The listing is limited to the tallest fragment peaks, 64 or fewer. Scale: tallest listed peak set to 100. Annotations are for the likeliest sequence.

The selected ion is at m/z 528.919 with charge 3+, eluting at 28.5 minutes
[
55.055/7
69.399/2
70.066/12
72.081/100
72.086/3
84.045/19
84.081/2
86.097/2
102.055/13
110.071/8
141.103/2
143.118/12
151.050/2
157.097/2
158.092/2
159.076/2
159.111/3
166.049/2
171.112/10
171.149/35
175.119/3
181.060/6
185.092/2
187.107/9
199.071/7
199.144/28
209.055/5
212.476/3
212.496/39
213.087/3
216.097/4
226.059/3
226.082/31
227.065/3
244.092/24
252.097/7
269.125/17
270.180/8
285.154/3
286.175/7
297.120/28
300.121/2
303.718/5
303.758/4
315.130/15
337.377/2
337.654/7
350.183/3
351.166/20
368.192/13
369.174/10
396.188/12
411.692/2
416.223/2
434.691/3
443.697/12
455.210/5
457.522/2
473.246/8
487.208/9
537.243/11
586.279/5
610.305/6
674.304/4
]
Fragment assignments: 175.119 -> y1, 537.243 -> y5, 269.125 -> y5++, 674.304 -> y6, 337.654 -> y6++, 443.697 -> y8++, 487.208 -> y9++, 586.279 -> y11++, 244.092 -> b2, 315.130 -> b3, 158.092 -> y1-NH3, 416.223 -> y4-CH4SO, 473.246 -> y5-CH4SO, 610.305 -> y6-CH4SO, 434.691 -> y8-H2O++, 455.210 -> y9-CH4SO++, 226.082 -> b2-H2O, 227.065 -> b2-NH3, 297.120 -> b3-H2O, 396.188 -> b4-H2O, 102.055 -> a1, 216.097 -> a2, 143.118 -> int(AV-CO), 157.097 -> int(SP-CO), 159.111 -> int(VS-CO), 171.112 -> int(AV), 171.149 -> int(VV-CO), 185.092 -> int(SP), 187.107 -> int(VS), 199.144 -> int(VV), 213.087 -> int(PD), 270.180 -> int(AVV), 285.154 -> int(NAV), 286.175 -> int(VVS), 300.121 -> int(SPD), 70.066 -> imm(P), 72.081 -> imm(V), 84.045 -> imm(E-H2O), 110.071 -> imm(H)
Sequence: ENAVVVSPDHGGM[Oxidation]TR
Chance of being right: 99%
PTMs: oxidation on M13
Elemental formula: C64H105N21O24S
Theoretical neutral mass: 1583.7362 Da
Explained intensity: 76%
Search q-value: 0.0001
Source protein: Ribose-phosphate pyrophosphokinase (prsA, A0A3F3HGJ3)
Location: 166-180
Organism: Fructobacillus tropaeoli
Precursor neutral mass: 1583.735 Da

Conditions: Source organism: Fructobacillus tropaeoli. The peptides come from proteins digested with trypsin. Data were collected with HCD fragmentation on Q Exactive HF.